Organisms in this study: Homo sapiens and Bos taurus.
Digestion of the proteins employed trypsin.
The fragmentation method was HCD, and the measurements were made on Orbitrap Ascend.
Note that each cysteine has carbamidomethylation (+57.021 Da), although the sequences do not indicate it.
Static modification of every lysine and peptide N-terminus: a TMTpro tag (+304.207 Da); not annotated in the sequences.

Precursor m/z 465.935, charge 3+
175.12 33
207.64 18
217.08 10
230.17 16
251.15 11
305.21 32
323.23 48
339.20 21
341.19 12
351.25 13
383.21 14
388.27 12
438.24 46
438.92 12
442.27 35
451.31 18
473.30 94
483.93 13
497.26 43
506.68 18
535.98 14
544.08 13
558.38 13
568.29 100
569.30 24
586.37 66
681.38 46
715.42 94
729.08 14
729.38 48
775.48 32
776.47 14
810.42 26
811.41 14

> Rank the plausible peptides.
1. PALEIANAHR | high, 99%

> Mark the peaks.
175.12 [y1] | 383.21 [y3] | 497.26 [y4] | 568.29 [y5] | 681.38 [y6] | 341.19 [y6++] | 810.42 [y7] | 473.30 [b2] | 715.42 [b4] | 305.21 [intact tag]

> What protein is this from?
60 kDa heat shock protein, mitochondrial (HSPD1, P10809, Homo sapiens), residues 259 to 268 (other genes whose proteins hold it: 1).

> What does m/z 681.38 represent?
The signal at m/z 681.38 is annotated y6: the last 6 residues (IANAHR), charge 1+.